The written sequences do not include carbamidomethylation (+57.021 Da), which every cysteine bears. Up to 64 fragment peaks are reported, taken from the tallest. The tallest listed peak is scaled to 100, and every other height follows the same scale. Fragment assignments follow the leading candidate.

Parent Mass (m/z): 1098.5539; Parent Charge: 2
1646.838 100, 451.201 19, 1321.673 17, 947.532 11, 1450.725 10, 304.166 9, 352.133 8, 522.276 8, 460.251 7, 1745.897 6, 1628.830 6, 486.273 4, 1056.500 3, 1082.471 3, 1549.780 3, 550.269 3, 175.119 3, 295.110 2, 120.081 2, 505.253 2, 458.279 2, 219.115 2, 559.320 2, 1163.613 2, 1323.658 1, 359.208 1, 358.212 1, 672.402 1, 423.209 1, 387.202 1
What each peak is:
imm. F: 120.08
y1: 175.12
FM(ox) internal: 295.11
b3: 304.17
GFM(ox) internal: 352.13
b4-64: 387.20
a4: 423.21
b4: 451.20
y4: 460.25
b5-64: 486.27
a5: 522.28
b5: 550.27
y5: 559.32
y6: 672.40
y8: 947.53
y10: 1163.61
y12: 1321.67
y13: 1450.73
y14: 1549.78
y15-18: 1628.83
y15: 1646.84
y16: 1745.90
Interpretation: VGFM(ox)VPVEGTTDQFLVGVER (0.99)
Modifications: oxidation on M4
Monoisotopic mass: 2195.0933 Da
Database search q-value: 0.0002
From protein: Regucalcin (LOC113500261, A0A7E5W7X7)
Residues: 78-97

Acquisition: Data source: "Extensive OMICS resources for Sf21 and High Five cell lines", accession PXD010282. The study's record names Spodoptera frugiperda and Trichoplusia ni. Sample details: strain: High Five; material: cells; extract: tryptic peptides, high pH reversed-phase prefractionated; method: MaxQuant Andromeda peak list, HCD FTMS. The digest was prepared with trypsin. The software merged each recognised isotope cluster into one peak at charge 1.